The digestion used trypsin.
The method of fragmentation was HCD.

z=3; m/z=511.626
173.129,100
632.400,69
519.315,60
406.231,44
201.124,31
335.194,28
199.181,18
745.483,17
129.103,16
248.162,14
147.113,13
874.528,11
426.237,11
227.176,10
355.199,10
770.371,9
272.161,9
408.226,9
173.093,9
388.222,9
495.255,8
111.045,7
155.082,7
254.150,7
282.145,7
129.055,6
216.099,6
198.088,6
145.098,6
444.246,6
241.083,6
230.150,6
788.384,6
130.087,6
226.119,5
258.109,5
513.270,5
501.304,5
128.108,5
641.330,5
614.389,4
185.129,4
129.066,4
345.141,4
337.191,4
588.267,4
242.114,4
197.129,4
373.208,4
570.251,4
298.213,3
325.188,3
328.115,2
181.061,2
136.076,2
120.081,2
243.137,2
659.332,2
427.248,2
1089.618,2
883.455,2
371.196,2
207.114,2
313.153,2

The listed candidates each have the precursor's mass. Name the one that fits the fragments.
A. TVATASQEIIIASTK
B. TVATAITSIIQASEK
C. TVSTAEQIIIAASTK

A - TVATASQEIIIASTK.

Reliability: 99%
Fragment assignments: 129.103 y1-H2O, 130.087 y1-NH3, 145.098 internal AT-CO, 147.113 y1, 155.082 internal AT-H2O, 173.093 internal AT, 173.129 a2, 185.129 internal IA, 198.088 internal SQ-H2O, 199.181 internal II-CO, 201.124 b2, 216.099 internal SQ, 227.176 internal II, 230.150 y2-H2O, 243.137 internal EI, 248.162 y2, 254.150 b3-H2O, 258.109 internal QE, 272.161 b3, 298.213 internal IIA, 335.194 y3, 345.141 internal SQE, 355.199 b4-H2O, 371.196 internal QEI, 373.208 b4, 388.222 y4-H2O, 406.231 y4, 426.237 b5-H2O, 444.246 b5, 501.304 y5-H2O, 513.270 b6-H2O, 519.315 y5, 614.389 y6-H2O, 632.400 y6, 641.330 b7-H2O, 659.332 b7, 745.483 y7, 770.371 b8-H2O, 788.384 b8, 874.528 y8, 883.455 b9-H2O, 1089.618 y10